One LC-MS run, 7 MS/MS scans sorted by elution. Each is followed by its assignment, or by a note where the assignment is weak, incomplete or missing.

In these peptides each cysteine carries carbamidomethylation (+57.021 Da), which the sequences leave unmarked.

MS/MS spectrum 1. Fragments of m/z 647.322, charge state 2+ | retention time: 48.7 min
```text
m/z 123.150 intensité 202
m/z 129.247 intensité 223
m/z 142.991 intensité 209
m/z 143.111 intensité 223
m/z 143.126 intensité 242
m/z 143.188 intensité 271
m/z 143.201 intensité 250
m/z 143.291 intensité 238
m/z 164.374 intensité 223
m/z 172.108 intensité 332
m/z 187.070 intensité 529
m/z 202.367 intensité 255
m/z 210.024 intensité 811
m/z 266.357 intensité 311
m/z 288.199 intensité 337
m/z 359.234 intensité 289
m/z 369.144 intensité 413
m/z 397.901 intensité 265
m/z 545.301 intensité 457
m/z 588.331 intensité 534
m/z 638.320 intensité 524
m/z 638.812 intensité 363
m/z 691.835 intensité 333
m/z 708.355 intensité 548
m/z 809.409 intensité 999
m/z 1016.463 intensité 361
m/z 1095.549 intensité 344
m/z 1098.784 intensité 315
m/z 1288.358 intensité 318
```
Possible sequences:
#1 QAGEVTYADAHK(+4.03) (confidence 90%)
Peak labels:
```text
m/z 123.150 intensité 202 = ?
m/z 129.247 intensité 223 = ?
m/z 142.991 intensité 209 = ?
m/z 143.111 intensité 223 = ?
m/z 143.126 intensité 242 = ?
m/z 143.188 intensité 271 = ?
m/z 143.201 intensité 250 = ?
m/z 143.291 intensité 238 = ?
m/z 164.374 intensité 223 = ?
m/z 172.108 intensité 332 = a2
m/z 187.070 intensité 529 = ?
m/z 202.367 intensité 255 = ?
m/z 210.024 intensité 811 = ?
m/z 266.357 intensité 311 = ?
m/z 288.199 intensité 337 = y2
m/z 359.234 intensité 289 = y3
m/z 369.144 intensité 413 = b4-NH3
m/z 397.901 intensité 265 = ?
m/z 545.301 intensité 457 = y5
m/z 588.331 intensité 534 = ?
m/z 638.320 intensité 524 = precursor-H2O++
m/z 638.812 intensité 363 = precursor-NH3++
m/z 691.835 intensité 333 = ?
m/z 708.355 intensité 548 = y6
m/z 809.409 intensité 999 = y7
m/z 1016.463 intensité 361 = ?
m/z 1095.549 intensité 344 = ?
m/z 1098.784 intensité 315 = ?
m/z 1288.358 intensité 318 = ?
```

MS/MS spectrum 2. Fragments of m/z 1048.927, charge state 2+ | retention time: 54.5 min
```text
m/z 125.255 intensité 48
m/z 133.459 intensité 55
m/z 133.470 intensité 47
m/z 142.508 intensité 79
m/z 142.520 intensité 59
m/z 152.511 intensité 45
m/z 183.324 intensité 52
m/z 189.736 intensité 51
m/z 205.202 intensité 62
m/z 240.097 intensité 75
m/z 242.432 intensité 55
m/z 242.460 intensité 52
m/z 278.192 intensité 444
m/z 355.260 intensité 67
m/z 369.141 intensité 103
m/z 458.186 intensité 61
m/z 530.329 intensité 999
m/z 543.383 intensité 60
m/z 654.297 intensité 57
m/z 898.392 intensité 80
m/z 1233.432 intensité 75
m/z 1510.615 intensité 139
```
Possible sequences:
#1 EQEAEPEEQEEDSSSDPR(+6.02) (confidence 60%)
#2 anything else (confidence 40%)
Peak labels:
```text
m/z 125.255 intensité 48 = ?
m/z 133.459 intensité 55 = ?
m/z 133.470 intensité 47 = ?
m/z 142.508 intensité 79 = ?
m/z 142.520 intensité 59 = ?
m/z 152.511 intensité 45 = ?
m/z 183.324 intensité 52 = ?
m/z 189.736 intensité 51 = ?
m/z 205.202 intensité 62 = ?
m/z 240.097 intensité 75 = b2-H2O
m/z 242.432 intensité 55 = ?
m/z 242.460 intensité 52 = ?
m/z 278.192 intensité 444 = y2
m/z 355.260 intensité 67 = ?
m/z 369.141 intensité 103 = b3-H2O
m/z 458.186 intensité 61 = b4
m/z 530.329 intensité 999 = ?
m/z 543.383 intensité 60 = ?
m/z 654.297 intensité 57 = ?
m/z 898.392 intensité 80 = y8
m/z 1233.432 intensité 75 = ?
m/z 1510.615 intensité 139 = y13
```

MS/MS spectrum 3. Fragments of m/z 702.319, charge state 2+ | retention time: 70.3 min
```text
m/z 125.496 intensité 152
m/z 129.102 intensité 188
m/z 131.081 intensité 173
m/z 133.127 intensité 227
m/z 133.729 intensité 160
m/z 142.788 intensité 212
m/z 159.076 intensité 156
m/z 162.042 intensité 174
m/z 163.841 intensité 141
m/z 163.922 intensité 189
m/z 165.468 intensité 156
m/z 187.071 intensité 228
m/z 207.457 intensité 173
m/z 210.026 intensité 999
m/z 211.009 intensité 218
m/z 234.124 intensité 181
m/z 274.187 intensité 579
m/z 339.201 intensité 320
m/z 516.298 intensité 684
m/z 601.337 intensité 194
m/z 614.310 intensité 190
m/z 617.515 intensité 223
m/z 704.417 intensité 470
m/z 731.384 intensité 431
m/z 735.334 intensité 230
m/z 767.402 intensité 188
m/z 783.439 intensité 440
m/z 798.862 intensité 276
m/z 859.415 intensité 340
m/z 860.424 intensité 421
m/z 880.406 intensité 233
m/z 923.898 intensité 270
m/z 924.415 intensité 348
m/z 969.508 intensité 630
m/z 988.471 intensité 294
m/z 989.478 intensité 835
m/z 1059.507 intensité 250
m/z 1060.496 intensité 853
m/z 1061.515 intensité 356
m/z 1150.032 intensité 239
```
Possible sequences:
#1 GTGEAEEEYVGPR(+10.01) (confidence 85%)
#2 anything else (confidence 15%)
Peak labels:
```text
m/z 125.496 intensité 152 = ?
m/z 129.102 intensité 188 = ?
m/z 131.081 intensité 173 = a2
m/z 133.127 intensité 227 = ?
m/z 133.729 intensité 160 = ?
m/z 142.788 intensité 212 = ?
m/z 159.076 intensité 156 = b2
m/z 162.042 intensité 174 = ?
m/z 163.841 intensité 141 = ?
m/z 163.922 intensité 189 = ?
m/z 165.468 intensité 156 = ?
m/z 187.071 intensité 228 = ?
m/z 207.457 intensité 173 = ?
m/z 210.026 intensité 999 = ?
m/z 211.009 intensité 218 = ?
m/z 234.124 intensité 181 = ?
m/z 274.187 intensité 579 = ?
m/z 339.201 intensité 320 = y3
m/z 516.298 intensité 684 = ?
m/z 601.337 intensité 194 = y5
m/z 614.310 intensité 190 = ?
m/z 617.515 intensité 223 = ?
m/z 704.417 intensité 470 = ?
m/z 731.384 intensité 431 = ?
m/z 735.334 intensité 230 = ?
m/z 767.402 intensité 188 = ?
m/z 783.439 intensité 440 = ?
m/z 798.862 intensité 276 = ?
m/z 859.415 intensité 340 = y7
m/z 860.424 intensité 421 = ?
m/z 880.406 intensité 233 = ?
m/z 923.898 intensité 270 = ?
m/z 924.415 intensité 348 = ?
m/z 969.508 intensité 630 = ?
m/z 988.471 intensité 294 = y8
m/z 989.478 intensité 835 = ?
m/z 1059.507 intensité 250 = y9
m/z 1060.496 intensité 853 = ?
m/z 1061.515 intensité 356 = ?
m/z 1150.032 intensité 239 = ?
```

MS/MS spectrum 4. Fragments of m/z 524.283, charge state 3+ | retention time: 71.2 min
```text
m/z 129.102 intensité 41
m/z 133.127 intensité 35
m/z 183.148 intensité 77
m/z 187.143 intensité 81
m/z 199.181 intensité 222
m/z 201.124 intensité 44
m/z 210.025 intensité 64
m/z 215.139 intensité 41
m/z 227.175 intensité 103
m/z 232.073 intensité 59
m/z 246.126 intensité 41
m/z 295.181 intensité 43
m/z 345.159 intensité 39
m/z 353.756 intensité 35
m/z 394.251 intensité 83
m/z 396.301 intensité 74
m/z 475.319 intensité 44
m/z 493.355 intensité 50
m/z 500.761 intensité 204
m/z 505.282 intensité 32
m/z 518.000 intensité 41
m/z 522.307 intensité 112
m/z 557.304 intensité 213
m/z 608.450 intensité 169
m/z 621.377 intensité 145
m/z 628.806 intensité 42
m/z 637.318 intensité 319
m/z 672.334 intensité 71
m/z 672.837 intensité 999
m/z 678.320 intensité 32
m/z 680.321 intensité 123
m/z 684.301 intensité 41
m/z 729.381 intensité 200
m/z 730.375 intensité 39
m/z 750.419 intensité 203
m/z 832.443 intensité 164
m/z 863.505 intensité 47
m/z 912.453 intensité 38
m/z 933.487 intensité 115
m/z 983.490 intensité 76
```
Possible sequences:
#1 LLACIASR(+6.02)PGQCGR(+6.02) (confidence 90%)
Peak labels:
```text
m/z 129.102 intensité 41 = ?
m/z 133.127 intensité 35 = ?
m/z 183.148 intensité 77 = ?
m/z 187.143 intensité 81 = ?
m/z 199.181 intensité 222 = a2
m/z 201.124 intensité 44 = ?
m/z 210.025 intensité 64 = ?
m/z 215.139 intensité 41 = ?
m/z 227.175 intensité 103 = b2
m/z 232.073 intensité 59 = internal-AC
m/z 246.126 intensité 41 = ?
m/z 295.181 intensité 43 = ?
m/z 345.159 intensité 39 = internal-LAC
m/z 353.756 intensité 35 = ?
m/z 394.251 intensité 83 = ?
m/z 396.301 intensité 74 = ?
m/z 475.319 intensité 44 = ?
m/z 493.355 intensité 50 = ?
m/z 500.761 intensité 204 = y9++
m/z 505.282 intensité 32 = ?
m/z 518.000 intensité 41 = ?
m/z 522.307 intensité 112 = ?
m/z 557.304 intensité 213 = y10++
m/z 608.450 intensité 169 = ?
m/z 621.377 intensité 145 = ?
m/z 628.806 intensité 42 = y11-NH3++
m/z 637.318 intensité 319 = y11++
m/z 672.334 intensité 71 = ?
m/z 672.837 intensité 999 = y12++
m/z 678.320 intensité 32 = ?
m/z 680.321 intensité 123 = y6
m/z 684.301 intensité 41 = ?
m/z 729.381 intensité 200 = y13++
m/z 730.375 intensité 39 = ?
m/z 750.419 intensité 203 = ?
m/z 832.443 intensité 164 = ?
m/z 863.505 intensité 47 = ?
m/z 912.453 intensité 38 = y8-NH3
m/z 933.487 intensité 115 = ?
m/z 983.490 intensité 76 = y9-NH3
```

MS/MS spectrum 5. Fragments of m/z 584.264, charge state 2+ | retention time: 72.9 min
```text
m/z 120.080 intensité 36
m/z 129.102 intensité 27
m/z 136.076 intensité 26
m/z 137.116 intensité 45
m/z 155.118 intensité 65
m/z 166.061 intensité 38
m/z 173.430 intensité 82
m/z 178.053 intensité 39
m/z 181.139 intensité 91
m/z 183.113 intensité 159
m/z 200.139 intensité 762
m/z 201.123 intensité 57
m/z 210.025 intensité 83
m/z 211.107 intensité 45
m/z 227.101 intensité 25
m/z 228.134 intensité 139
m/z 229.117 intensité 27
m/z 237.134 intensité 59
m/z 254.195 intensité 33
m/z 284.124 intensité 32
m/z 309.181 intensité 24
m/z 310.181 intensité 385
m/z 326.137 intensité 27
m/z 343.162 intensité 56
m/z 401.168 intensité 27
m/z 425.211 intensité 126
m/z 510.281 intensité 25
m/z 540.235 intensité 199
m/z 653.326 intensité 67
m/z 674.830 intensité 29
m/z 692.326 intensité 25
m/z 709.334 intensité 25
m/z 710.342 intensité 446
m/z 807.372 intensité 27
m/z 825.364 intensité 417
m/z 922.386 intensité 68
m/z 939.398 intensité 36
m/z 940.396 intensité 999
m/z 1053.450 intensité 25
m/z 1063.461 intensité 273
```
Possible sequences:
#1 NLDDGIDDER(+6.02) (confidence 99%)
Peak labels:
```text
m/z 120.080 intensité 36 = ?
m/z 129.102 intensité 27 = ?
m/z 136.076 intensité 26 = ?
m/z 137.116 intensité 45 = ?
m/z 155.118 intensité 65 = ?
m/z 166.061 intensité 38 = ?
m/z 173.430 intensité 82 = ?
m/z 178.053 intensité 39 = ?
m/z 181.139 intensité 91 = y1
m/z 183.113 intensité 159 = ?
m/z 200.139 intensité 762 = a2
m/z 201.123 intensité 57 = internal-LD-CO
m/z 210.025 intensité 83 = ?
m/z 211.107 intensité 45 = b2-NH3
m/z 227.101 intensité 25 = ?
m/z 228.134 intensité 139 = b2
m/z 229.117 intensité 27 = internal-LD
m/z 237.134 intensité 59 = ?
m/z 254.195 intensité 33 = ?
m/z 284.124 intensité 32 = ?
m/z 309.181 intensité 24 = ?
m/z 310.181 intensité 385 = y2
m/z 326.137 intensité 27 = b3-NH3
m/z 343.162 intensité 56 = b3
m/z 401.168 intensité 27 = internal-LDDG
m/z 425.211 intensité 126 = y3
m/z 510.281 intensité 25 = ?
m/z 540.235 intensité 199 = y4
m/z 653.326 intensité 67 = y5
m/z 674.830 intensité 29 = ?
m/z 692.326 intensité 25 = y6-H2O
m/z 709.334 intensité 25 = ?
m/z 710.342 intensité 446 = y6
m/z 807.372 intensité 27 = ?
m/z 825.364 intensité 417 = y7
m/z 922.386 intensité 68 = y8-H2O
m/z 939.398 intensité 36 = ?
m/z 940.396 intensité 999 = y8
m/z 1053.450 intensité 25 = ?
m/z 1063.461 intensité 273 = ?
```

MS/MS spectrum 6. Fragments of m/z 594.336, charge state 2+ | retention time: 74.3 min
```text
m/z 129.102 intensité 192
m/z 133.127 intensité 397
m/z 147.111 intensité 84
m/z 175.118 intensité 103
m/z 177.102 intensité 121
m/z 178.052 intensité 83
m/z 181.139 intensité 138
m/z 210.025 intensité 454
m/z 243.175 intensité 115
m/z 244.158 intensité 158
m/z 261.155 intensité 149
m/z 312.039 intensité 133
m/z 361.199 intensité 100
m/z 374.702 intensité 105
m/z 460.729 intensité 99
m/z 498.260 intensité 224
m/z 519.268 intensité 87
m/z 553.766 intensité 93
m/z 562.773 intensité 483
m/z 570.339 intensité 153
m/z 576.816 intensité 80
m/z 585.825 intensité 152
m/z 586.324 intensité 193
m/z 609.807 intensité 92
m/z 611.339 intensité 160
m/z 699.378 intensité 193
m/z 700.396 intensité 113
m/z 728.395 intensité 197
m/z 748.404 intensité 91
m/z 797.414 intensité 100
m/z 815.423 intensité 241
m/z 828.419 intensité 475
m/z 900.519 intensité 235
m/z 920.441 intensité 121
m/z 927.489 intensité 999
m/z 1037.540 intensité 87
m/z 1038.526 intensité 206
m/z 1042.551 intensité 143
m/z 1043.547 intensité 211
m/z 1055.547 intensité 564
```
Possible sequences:
#1 K(+4.03)QVEELFER(+6.02) (confidence 99%)
Peak labels:
```text
m/z 129.102 intensité 192 = ?
m/z 133.127 intensité 397 = ?
m/z 147.111 intensité 84 = ?
m/z 175.118 intensité 103 = ?
m/z 177.102 intensité 121 = ?
m/z 178.052 intensité 83 = ?
m/z 181.139 intensité 138 = y1
m/z 210.025 intensité 454 = ?
m/z 243.175 intensité 115 = b2-H2O
m/z 244.158 intensité 158 = b2-NH3
m/z 261.155 intensité 149 = ?
m/z 312.039 intensité 133 = ?
m/z 361.199 intensité 100 = ?
m/z 374.702 intensité 105 = ?
m/z 460.729 intensité 99 = ?
m/z 498.260 intensité 224 = ?
m/z 519.268 intensité 87 = y8-H2O++
m/z 553.766 intensité 93 = ?
m/z 562.773 intensité 483 = ?
m/z 570.339 intensité 153 = y4
m/z 576.816 intensité 80 = ?
m/z 585.825 intensité 152 = precursor-NH3++
m/z 586.324 intensité 193 = precursor-NH3++ M+1
m/z 609.807 intensité 92 = ?
m/z 611.339 intensité 160 = ?
m/z 699.378 intensité 193 = y5
m/z 700.396 intensité 113 = ?
m/z 728.395 intensité 197 = ?
m/z 748.404 intensité 91 = ?
m/z 797.414 intensité 100 = ?
m/z 815.423 intensité 241 = ?
m/z 828.419 intensité 475 = y6
m/z 900.519 intensité 235 = ?
m/z 920.441 intensité 121 = ?
m/z 927.489 intensité 999 = y7
m/z 1037.540 intensité 87 = y8-H2O
m/z 1038.526 intensité 206 = y8-NH3
m/z 1042.551 intensité 143 = ?
m/z 1043.547 intensité 211 = ?
m/z 1055.547 intensité 564 = y8
```

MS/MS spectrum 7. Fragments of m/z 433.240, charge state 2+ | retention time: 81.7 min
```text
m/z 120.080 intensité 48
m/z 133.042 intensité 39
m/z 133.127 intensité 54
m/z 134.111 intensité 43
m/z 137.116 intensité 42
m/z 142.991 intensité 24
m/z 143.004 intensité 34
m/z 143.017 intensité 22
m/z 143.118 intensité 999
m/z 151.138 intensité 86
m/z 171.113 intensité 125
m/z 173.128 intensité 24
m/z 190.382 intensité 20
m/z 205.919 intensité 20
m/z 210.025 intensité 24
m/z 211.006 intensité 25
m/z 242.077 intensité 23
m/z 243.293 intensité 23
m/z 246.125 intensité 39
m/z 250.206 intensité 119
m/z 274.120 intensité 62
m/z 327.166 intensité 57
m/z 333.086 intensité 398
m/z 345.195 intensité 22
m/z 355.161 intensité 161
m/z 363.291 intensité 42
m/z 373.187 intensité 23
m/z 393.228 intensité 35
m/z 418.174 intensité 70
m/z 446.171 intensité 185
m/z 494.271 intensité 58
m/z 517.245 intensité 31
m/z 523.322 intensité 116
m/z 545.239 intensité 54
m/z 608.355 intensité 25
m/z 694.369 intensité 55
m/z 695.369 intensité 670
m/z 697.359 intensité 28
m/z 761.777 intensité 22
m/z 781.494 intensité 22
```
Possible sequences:
#1 GLGDCLVK(+4.03) (confidence 99%)
Peak labels:
```text
m/z 120.080 intensité 48 = ?
m/z 133.042 intensité 39 = imm. C(cam)
m/z 133.127 intensité 54 = y1-H2O
m/z 134.111 intensité 43 = y1-NH3
m/z 137.116 intensité 42 = ?
m/z 142.991 intensité 24 = ?
m/z 143.004 intensité 34 = ?
m/z 143.017 intensité 22 = ?
m/z 143.118 intensité 999 = a2
m/z 151.138 intensité 86 = y1
m/z 171.113 intensité 125 = b2
m/z 173.128 intensité 24 = ?
m/z 190.382 intensité 20 = ?
m/z 205.919 intensité 20 = ?
m/z 210.025 intensité 24 = ?
m/z 211.006 intensité 25 = ?
m/z 242.077 intensité 23 = ?
m/z 243.293 intensité 23 = ?
m/z 246.125 intensité 39 = internal-CL-CO
m/z 250.206 intensité 119 = y2
m/z 274.120 intensité 62 = internal-CL
m/z 327.166 intensité 57 = ?
m/z 333.086 intensité 398 = internal-GDC
m/z 345.195 intensité 22 = ?
m/z 355.161 intensité 161 = ?
m/z 363.291 intensité 42 = y3
m/z 373.187 intensité 23 = ?
m/z 393.228 intensité 35 = ?
m/z 418.174 intensité 70 = ?
m/z 446.171 intensité 185 = internal-LGDC
m/z 494.271 intensité 58 = ?
m/z 517.245 intensité 31 = ?
m/z 523.322 intensité 116 = y4
m/z 545.239 intensité 54 = ?
m/z 608.355 intensité 25 = ?
m/z 694.369 intensité 55 = ?
m/z 695.369 intensité 670 = y6
m/z 697.359 intensité 28 = ?
m/z 761.777 intensité 22 = ?
m/z 781.494 intensité 22 = ?
```

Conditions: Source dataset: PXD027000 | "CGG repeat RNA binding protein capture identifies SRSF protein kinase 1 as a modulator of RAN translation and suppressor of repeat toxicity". The sample under study is from Homo sapiens. The study captures proteins bound to CGG repeat RNA inside cells to find regulators of repeat-associated non-AUG (RAN) translation in FXTAS. HEK293T cells were SILAC-labelled, with light cells expressing a PP7-tagged AUG-nLuc control RNA, medium cells a CGG100 repeat RNA and heavy cells a GGGGCC70 repeat RNA. Tagged RNAs were pulled down via FLAG-tagged PP7 coat protein under basal conditions or after thapsigargin-induced stress, in two independent experiments. The sample: strain: HEK293T; material: cells; extract: FLAG pull-down of PP7-tagged RNA. enzyme=trypsin. MS2 spectra: HCD, acquired on Orbitrap Fusion.